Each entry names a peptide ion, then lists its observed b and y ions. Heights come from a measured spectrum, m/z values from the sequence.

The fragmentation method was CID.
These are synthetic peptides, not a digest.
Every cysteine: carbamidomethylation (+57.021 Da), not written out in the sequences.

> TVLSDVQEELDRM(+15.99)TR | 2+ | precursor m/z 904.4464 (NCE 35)
579.303;5 y4
597.283;1 y9²⁺
615.335;7 b6
646.817;5 y10²⁺
853.923;1 y14²⁺
872.436;100 b8
1229.590;3 b11

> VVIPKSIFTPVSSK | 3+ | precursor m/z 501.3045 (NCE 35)
199.144;13 b2
259.153;3 y5²⁺
309.676;2 y6²⁺
312.228;5 b3
383.211;1 y7²⁺
442.784;2 b8²⁺
493.308;2 b9²⁺
517.298;8 y5
547.316;1 y10²⁺
595.843;20 y11²⁺
618.346;3 y6
652.385;100 y12²⁺
701.919;8 y13²⁺
737.492;2 b7
765.414;2 y7
884.560;1 b8

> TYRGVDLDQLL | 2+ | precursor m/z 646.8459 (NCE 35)
245.186;11 y2
373.245;4 y3
421.219;3 b3
460.727;2 b8²⁺
488.271;6 y4
524.757;26 b9²⁺
577.309;10 b5
581.299;100 b10²⁺
596.322;2 y10²⁺
601.356;9 y5
692.336;5 b6
716.383;5 y6
805.420;13 b7
920.447;8 b8
1028.573;2 y9
1048.506;21 b9
1161.590;5 b10

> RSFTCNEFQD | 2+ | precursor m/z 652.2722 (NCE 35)
244.140;9 b2
262.103;11 y2
391.209;8 b3
409.172;10 y3
448.190;5 b7²⁺
492.257;6 b4
521.724;17 b8²⁺
538.214;9 y4
585.753;100 b9²⁺
766.330;6 b6
812.288;5 y6
895.373;33 b7
913.336;4 y7
1042.441;29 b8

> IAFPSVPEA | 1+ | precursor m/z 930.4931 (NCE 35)
316.150;5 y3
415.219;1 y4
502.251;6 y5
599.304;21 y6
615.350;100 b6
746.372;13 y7
841.445;2 b8